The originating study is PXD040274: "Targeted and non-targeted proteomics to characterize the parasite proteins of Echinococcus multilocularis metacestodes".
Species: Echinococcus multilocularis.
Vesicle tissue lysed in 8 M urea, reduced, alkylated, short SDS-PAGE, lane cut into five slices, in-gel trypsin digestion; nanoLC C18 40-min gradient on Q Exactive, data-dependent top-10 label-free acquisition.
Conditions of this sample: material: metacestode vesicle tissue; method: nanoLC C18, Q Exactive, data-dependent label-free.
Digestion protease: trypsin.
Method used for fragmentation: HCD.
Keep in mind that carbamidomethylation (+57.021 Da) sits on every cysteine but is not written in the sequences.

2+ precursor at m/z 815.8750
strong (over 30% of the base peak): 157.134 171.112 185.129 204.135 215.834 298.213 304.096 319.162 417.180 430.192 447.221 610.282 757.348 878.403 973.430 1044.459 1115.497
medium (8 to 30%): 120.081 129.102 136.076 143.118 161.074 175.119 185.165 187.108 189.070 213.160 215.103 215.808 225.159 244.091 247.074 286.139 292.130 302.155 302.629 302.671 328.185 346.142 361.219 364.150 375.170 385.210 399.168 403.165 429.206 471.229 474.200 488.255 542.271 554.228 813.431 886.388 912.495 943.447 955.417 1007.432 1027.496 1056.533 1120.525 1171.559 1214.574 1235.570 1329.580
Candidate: IGMDVAASEFYQDGK
ID confidence: 99%
Next best: none close
Elemental formula: C71H107N17O25S; Monoisotopic mass: 1629.7345 Da; Precursor error: +0.6 ppm; Bonds covered: 12 of 14; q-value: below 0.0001; Source protein: Enolase (EmuJ_000514200, A0A068Y6F2); Protein positions: 242-256; Species: Echinococcus multilocularis; Measured neutral mass: 1629.735 Da; Stretches of unproven order: I1-G2, G14-K15
Labelled peaks:
* 204.135 = y2
* 319.162 = y3
* 447.221 = y4
* 610.282 = y5
* 757.348 = y6
* 886.388 = y7
* 973.430 = y8
* 1044.459 = y9
* 1115.497 = y10
* 1214.574 = y11
* 1329.580 = y12
* 171.112 = b2
* 302.155 = b3
* 417.180 = b4
* 129.102 = y1-H2O
* 187.108 = y2-NH3
* 429.206 = y4-H2O
* 430.192 = y4-NH3
* 955.417 = y8-H2O
* 399.168 = b4-H2O
* 143.118 = a2
* 161.074 = internal-GM-CO
* 189.070 = internal-GM
* 215.103 = internal-DV
* 244.091 = internal-QD
* 247.074 = internal-MD
* 286.139 = internal-DVA
* 292.130 = internal-YQ
* 304.096 = internal-GMD
* 346.142 = internal-MDV
* 364.150 = internal-SEF
* 403.165 = internal-GMDV
* 120.081 = imm(F)
* 136.076 = imm(Y)
Apparently also in the isolation window: AILVDLEPGTM(ox)DSVR, 2+, precursor 816.42. Ions: y1 175.119, b2 185.129, b3 298.213, y3 361.219, y8 878.403, y10 1120.525